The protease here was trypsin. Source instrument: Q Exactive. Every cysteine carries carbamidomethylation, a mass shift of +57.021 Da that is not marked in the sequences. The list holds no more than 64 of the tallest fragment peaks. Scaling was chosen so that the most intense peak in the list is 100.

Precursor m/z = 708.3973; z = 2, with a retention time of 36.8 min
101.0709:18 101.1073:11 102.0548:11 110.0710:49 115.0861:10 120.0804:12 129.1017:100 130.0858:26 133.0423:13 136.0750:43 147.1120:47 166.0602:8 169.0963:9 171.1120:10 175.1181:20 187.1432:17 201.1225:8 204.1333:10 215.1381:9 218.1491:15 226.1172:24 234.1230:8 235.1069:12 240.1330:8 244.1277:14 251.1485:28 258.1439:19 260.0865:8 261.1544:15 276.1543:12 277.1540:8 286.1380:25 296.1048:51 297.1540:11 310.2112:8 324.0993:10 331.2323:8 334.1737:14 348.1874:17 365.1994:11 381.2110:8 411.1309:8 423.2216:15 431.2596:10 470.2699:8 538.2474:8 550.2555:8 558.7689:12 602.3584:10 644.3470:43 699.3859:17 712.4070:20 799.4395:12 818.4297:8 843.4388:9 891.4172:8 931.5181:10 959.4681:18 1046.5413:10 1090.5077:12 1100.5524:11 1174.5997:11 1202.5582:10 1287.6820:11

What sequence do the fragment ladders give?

Converting the precursor at m/z 708.3973 (2+) to neutral mass gives 1414.780 Da.

For the y series, read from the C-terminus and start from water plus a proton (19.018):
y1 147.1120: +128.0942 = K
y2 218.1491: +71.0371 = A
y3 331.2323: +113.0832 = L/I
y5 602.3584: +271.1261 = perhaps D + R (order unknown)
y7 818.4297: +216.0713 = perhaps D + T, or E + S (order unknown)
y8 931.5181: +113.0884 = L/I
y9 1046.5413: +115.0232 = D
y10 1174.5997: +128.0584 = Q
y11 1287.6820: +113.0823 = L/I
What remains between the final y ion and the whole peptide (MH+)? 128.11 = K

These singly charged ions give only part of the sequence: KLQDL{216.0713}{271.1261}LAK. Any L could be I.

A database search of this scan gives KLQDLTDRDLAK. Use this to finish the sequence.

216.0713 = TD (calculated 216.075)
271.1261 = RD (calculated 271.128)
Whole peptide: calculated 1414.778 Da, measured 1414.780.

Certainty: secure, 99%
Interpreted peaks:
- y1-H2O, 129.1017
- y1, 147.1120
- y11^2, 644.3470
- y1-NH3, 130.0858
- imm(Q), 101.0709
- p-H2O^2, 699.3859
- y2, 218.1491
- y10, 1174.5997
- y11, 1287.6820
- a1, 101.1073
- y8, 931.5181
- y5, 602.3584
- y9, 1046.5413
- y2-NH3, 201.1225
- y7, 818.4297
- y3, 331.2323